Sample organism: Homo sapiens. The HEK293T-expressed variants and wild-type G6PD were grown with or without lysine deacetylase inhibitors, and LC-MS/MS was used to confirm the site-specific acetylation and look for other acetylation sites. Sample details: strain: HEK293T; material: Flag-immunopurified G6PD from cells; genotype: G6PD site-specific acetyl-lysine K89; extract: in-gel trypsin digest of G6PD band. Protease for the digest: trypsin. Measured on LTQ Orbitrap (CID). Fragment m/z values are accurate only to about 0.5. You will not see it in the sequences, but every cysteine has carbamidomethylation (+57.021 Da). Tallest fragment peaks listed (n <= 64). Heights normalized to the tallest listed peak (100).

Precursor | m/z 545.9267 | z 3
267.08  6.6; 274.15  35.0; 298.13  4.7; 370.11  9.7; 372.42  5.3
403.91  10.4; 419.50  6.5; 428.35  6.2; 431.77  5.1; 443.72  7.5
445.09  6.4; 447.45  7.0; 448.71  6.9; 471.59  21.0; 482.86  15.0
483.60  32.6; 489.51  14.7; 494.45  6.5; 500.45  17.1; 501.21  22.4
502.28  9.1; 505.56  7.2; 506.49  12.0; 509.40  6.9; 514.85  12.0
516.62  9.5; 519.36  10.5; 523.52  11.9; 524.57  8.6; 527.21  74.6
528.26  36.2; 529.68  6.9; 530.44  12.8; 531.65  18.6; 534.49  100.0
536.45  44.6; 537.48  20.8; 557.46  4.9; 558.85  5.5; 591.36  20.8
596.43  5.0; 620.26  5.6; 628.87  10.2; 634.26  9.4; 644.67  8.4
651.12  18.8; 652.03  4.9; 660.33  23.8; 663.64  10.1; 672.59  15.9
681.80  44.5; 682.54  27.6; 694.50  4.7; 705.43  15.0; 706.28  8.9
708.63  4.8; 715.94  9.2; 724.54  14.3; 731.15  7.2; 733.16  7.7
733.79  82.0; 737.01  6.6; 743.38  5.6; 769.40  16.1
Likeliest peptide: VAM(ox)EKPASTNSDDVR
Probability correct: 0.95
Calculated monoisotopic mass: 1634.7570 Da
Precursor mass error: +0.8 ppm
Intensity explained: 27%
Bond coverage: 8 of 14
Organism: Homo sapiens
Specificity: one end was not made by the enzyme
Interpreted peaks:
y2: 274.15
y7++: 403.91
y9++: 482.86
y13+++: 489.51
b10++: 523.52
y10++: 531.65
y5: 591.36
b13++: 681.80
y6: 705.43
y6 iso1: 706.28
y13++: 733.79
b7: 743.38